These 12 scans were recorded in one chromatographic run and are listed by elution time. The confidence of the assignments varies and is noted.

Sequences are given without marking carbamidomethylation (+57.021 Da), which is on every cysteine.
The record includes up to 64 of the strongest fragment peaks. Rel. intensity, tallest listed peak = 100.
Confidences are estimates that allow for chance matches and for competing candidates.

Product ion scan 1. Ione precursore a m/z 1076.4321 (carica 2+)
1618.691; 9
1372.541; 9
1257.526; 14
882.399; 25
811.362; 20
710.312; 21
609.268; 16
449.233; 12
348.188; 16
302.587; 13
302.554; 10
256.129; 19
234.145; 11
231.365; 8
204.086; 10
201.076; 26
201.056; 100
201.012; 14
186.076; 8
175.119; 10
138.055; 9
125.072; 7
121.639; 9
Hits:
#1 ATTCTGSTDCNTATTCTNSK [probable, 90%]
Precursor error: -0.8 ppm | Neutral mass: 2150.850 Da
Fragment assignments: [(234.145, "y2"), (256.129, "b3-H2O"), (348.188, "y3"), (449.233, "y4"), (609.268, "y5"), (710.312, "y6"), (811.362, "y7"), (882.399, "y8"), (1257.526, "y11"), (1372.541, "y12")]

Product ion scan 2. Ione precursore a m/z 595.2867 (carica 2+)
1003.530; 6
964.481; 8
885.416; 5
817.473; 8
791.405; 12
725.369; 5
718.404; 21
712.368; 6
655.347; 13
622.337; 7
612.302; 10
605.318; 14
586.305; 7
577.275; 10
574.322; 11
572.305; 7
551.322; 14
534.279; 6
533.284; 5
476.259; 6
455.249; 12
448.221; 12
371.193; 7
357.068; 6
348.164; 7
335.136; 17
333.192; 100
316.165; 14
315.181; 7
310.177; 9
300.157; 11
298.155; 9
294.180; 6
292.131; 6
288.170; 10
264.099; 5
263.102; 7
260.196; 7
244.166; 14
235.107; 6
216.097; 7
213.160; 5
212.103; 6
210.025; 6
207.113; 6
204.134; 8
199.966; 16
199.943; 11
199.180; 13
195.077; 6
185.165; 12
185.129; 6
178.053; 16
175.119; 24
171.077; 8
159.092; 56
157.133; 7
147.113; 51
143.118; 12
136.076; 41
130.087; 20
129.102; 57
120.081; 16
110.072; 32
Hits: unassigned
Neutral mass: 1188.559 Da

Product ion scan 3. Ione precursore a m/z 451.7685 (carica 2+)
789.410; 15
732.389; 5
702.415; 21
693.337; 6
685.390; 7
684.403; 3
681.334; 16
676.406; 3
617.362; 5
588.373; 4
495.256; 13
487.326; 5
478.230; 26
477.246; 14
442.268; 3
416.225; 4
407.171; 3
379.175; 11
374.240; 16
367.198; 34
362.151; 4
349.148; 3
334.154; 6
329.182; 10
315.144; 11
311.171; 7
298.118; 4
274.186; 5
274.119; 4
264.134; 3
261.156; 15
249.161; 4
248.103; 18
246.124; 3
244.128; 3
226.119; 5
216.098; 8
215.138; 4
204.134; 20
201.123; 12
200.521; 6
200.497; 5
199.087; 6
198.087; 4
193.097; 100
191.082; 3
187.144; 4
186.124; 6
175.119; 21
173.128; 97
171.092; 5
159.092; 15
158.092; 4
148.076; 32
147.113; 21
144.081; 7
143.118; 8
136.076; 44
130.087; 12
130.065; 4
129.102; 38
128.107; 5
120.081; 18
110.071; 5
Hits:
#1 SINTILNK [secure, 98%]
Precursor error: -0.9 ppm | Neutral mass: 901.522 Da
Fragment assignments: [(129.102, "y1-H2O"), (130.087, "y1-NH3"), (147.113, "y1"), (173.128, "a2"), (201.123, "b2"), (244.128, "y2-NH3"), (261.156, "y2"), (311.171, "internal INT-H2O"), (329.182, "internal INT"), (374.240, "y3"), (442.268, "internal INTI"), (487.326, "y4"), (588.373, "y5"), (684.403, "y6-H2O"), (685.390, "y6-NH3"), (702.415, "y6")]

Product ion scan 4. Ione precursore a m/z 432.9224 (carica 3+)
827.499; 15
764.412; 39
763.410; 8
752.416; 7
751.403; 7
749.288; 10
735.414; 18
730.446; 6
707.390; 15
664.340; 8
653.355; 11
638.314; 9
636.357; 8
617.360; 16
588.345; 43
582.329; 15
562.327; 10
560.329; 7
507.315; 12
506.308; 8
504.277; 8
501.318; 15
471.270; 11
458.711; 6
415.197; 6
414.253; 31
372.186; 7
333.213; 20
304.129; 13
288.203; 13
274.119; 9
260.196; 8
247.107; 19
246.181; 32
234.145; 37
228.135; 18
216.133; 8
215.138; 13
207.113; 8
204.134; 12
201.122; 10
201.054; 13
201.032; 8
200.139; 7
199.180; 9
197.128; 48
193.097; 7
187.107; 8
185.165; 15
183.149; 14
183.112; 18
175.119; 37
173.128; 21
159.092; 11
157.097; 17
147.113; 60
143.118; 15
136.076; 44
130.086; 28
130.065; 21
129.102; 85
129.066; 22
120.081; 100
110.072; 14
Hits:
#1 EILNPIKQDVK [probable, 95%]
Precursor error: +0.4 ppm | Neutral mass: 1295.745 Da
Fragment assignments: [(129.102, "y1-H2O"), (130.086, "y1-NH3"), (147.113, "y1"), (215.138, "a2"), (246.181, "y2"), (414.253, "y7++"), (471.270, "y8++"), (617.360, "y5"), (730.446, "y6"), (827.499, "y7")]

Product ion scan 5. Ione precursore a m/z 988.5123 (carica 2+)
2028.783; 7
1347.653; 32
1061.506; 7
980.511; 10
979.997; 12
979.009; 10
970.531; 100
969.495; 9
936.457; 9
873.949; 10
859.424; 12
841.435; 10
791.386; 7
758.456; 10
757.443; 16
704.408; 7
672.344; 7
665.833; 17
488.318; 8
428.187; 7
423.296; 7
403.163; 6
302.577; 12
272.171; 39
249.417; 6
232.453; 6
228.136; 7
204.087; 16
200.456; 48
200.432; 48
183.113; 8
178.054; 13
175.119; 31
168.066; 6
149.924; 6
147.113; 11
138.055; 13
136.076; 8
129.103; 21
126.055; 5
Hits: not identified
Neutral mass: 1975.010 Da

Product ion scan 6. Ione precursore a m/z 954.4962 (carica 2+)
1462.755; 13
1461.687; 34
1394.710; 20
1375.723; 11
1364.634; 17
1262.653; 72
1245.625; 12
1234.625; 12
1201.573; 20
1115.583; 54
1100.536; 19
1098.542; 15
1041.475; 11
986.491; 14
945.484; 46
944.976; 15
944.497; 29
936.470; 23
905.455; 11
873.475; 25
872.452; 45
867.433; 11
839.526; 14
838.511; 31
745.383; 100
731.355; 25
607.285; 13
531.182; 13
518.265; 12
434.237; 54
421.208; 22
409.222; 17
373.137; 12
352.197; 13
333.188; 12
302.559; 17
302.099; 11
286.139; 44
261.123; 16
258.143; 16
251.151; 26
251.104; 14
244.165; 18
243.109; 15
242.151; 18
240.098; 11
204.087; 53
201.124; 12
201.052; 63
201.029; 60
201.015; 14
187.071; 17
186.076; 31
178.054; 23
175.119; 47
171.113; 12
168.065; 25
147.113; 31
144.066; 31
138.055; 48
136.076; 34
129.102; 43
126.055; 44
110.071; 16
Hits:
#1 VASSTSIFGNAKPVDTSAR [secure, 99%]
Precursor error: +1.6 ppm | Neutral mass: 1906.978 Da
Fragment assignments: [(171.113, "b2"), (175.119, "y1"), (243.109, "internal GNA"), (258.143, "b3"), (333.188, "y3"), (434.237, "y4"), (745.383, "y7"), (867.433, "b18++"), (873.475, "y8"), (945.484, "p-H2O++"), (1098.542, "y11-NH3"), (1115.583, "y11"), (1245.625, "y12-NH3"), (1262.653, "y12"), (1375.723, "y13"), (1462.755, "y14")]

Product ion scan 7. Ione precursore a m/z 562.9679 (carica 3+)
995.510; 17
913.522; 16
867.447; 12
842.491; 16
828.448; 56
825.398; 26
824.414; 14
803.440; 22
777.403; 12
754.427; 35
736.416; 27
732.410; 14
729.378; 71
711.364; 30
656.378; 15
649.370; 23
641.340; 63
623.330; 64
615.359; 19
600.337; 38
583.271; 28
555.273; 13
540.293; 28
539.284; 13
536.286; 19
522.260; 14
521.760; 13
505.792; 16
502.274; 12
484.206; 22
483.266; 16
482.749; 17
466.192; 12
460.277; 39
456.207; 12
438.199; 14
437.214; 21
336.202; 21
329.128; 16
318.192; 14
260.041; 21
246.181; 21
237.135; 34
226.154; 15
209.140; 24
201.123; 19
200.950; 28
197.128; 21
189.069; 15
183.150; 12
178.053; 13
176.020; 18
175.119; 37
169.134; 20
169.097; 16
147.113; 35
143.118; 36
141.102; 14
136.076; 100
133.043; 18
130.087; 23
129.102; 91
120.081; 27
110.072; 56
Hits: no confident match
Neutral mass: 1685.882 Da

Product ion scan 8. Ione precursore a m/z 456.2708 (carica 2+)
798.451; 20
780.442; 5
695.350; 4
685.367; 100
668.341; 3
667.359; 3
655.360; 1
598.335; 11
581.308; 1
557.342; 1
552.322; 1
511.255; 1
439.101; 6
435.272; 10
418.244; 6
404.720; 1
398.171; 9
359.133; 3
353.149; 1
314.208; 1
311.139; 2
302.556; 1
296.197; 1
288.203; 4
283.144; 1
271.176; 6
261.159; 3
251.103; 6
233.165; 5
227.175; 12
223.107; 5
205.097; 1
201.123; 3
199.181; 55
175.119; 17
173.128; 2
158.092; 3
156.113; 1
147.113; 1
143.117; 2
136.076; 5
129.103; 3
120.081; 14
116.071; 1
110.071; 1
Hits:
#1 LLSYFIR [probable, 95%]
Precursor error: -0.6 ppm | Neutral mass: 910.527 Da
Fragment assignments: [(120.081, "imm F"), (136.076, "imm Y"), (158.092, "y1-NH3"), (173.128, "internal LS-CO"), (175.119, "y1"), (199.181, "a2"), (201.123, "internal LS"), (223.107, "internal SY-CO"), (227.175, "b2"), (233.165, "internal FI-CO"), (251.103, "internal SY"), (261.159, "internal FI"), (271.176, "y2-NH3"), (283.144, "internal YF-CO"), (288.203, "y2"), (296.197, "b3-H2O"), (311.139, "internal YF"), (314.208, "b3"), (398.171, "internal SYF"), (418.244, "y3-NH3"), (435.272, "y3"), (511.255, "internal LSYF"), (581.308, "y4-NH3"), (598.335, "y4"), (667.359, "y5-H2O"), (668.341, "y5-NH3"), (685.367, "y5"), (780.442, "y6-H2O"), (798.451, "y6")]

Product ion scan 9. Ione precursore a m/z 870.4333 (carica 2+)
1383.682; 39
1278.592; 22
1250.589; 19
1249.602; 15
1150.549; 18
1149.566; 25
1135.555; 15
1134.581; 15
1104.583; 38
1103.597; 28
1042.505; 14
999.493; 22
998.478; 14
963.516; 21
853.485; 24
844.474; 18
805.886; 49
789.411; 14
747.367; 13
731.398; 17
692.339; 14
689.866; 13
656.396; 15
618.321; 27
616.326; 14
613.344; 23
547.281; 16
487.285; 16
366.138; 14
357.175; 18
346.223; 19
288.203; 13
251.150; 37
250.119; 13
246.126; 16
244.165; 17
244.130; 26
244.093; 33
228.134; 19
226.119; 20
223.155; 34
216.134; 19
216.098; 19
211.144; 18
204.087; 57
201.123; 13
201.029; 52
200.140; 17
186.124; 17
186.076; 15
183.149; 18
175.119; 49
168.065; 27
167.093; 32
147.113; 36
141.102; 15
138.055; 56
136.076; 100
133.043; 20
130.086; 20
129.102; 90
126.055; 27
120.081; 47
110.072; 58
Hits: unknown
Neutral mass: 1738.852 Da

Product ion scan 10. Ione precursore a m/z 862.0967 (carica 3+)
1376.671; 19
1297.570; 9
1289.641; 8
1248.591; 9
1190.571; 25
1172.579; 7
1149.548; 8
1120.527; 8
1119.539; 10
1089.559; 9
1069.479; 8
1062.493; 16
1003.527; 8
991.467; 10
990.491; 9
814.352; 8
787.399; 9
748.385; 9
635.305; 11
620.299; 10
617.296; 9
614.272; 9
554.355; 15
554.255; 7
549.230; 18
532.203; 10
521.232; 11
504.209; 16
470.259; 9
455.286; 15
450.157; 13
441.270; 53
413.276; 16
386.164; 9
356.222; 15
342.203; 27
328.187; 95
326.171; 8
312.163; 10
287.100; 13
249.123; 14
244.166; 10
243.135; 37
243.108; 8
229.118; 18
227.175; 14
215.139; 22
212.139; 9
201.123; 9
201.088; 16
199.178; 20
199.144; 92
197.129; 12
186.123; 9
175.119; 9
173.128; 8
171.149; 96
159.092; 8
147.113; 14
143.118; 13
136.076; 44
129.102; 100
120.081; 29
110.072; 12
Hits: unassigned
Neutral mass: 2583.268 Da

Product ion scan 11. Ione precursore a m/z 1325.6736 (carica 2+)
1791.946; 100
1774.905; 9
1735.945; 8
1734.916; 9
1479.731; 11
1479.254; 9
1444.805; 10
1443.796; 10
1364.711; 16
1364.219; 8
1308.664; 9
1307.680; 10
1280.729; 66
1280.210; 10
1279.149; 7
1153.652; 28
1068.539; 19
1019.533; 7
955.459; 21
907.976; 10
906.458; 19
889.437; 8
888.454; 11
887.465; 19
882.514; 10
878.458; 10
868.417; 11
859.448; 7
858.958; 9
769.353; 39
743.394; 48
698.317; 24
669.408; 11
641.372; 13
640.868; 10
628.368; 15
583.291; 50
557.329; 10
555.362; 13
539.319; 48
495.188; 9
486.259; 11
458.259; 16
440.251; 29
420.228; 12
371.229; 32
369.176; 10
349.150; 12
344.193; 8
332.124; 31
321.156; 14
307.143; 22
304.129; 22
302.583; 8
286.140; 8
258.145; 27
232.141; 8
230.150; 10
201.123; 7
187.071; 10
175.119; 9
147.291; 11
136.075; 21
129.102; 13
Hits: no confident match
Neutral mass: 2649.333 Da

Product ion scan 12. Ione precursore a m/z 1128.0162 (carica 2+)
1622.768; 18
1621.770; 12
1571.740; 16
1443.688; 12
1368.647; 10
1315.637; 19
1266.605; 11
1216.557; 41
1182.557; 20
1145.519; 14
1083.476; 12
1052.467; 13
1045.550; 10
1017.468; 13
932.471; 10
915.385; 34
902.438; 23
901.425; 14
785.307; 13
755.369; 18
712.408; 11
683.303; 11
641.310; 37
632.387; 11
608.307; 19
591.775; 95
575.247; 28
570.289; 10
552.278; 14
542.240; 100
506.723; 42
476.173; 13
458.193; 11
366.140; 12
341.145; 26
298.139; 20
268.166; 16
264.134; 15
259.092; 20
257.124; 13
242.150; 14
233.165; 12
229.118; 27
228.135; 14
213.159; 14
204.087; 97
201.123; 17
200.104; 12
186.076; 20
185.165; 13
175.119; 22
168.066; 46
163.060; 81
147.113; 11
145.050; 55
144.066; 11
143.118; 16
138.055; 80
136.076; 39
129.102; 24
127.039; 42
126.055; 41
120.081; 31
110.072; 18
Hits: unassigned
Neutral mass: 2254.018 Da

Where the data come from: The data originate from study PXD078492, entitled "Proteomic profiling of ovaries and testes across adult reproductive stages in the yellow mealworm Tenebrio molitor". The sample is from Tenebrio molitor. Sample conditions: material: ovary; time: 1 days post-eclosion. Digestion enzyme: trypsin. Spectra from Q Exactive HF, fragmentation method HCD.